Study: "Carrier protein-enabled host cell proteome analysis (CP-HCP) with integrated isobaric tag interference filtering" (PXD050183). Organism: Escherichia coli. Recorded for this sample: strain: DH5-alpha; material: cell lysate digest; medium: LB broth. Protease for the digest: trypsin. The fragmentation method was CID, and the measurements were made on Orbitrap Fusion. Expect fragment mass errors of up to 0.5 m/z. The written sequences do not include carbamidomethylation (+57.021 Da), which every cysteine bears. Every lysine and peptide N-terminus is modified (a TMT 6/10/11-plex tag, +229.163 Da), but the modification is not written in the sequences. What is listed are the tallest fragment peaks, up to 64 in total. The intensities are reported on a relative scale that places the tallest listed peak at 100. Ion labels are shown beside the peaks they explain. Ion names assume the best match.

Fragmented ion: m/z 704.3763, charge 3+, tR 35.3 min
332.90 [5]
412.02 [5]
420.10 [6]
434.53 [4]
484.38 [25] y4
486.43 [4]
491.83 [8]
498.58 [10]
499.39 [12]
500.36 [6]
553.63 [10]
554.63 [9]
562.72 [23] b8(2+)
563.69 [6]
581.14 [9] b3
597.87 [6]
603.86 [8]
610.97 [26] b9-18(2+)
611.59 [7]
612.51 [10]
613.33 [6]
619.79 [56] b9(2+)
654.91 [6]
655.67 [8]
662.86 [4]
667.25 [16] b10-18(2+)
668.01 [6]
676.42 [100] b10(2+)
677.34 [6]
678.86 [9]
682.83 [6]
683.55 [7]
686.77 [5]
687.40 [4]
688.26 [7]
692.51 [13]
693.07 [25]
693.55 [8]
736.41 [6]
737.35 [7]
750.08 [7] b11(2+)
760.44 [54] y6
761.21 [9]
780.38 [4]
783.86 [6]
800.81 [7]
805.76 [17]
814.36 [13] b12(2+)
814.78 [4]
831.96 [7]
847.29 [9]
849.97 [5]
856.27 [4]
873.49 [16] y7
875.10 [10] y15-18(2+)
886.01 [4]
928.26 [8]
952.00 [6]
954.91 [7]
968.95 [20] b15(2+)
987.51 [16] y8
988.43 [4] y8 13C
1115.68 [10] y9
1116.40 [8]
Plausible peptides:
- DVHTNAEQNLFEPIVR, very high, 99%
Formula: C90[13C]4H148N25[15N]O29
Calculated mass: 2110.1010 Da
Precursor mass error: +2.9 ppm
Intensity explained: 53%
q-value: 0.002
Specificity: one end was not made by the enzyme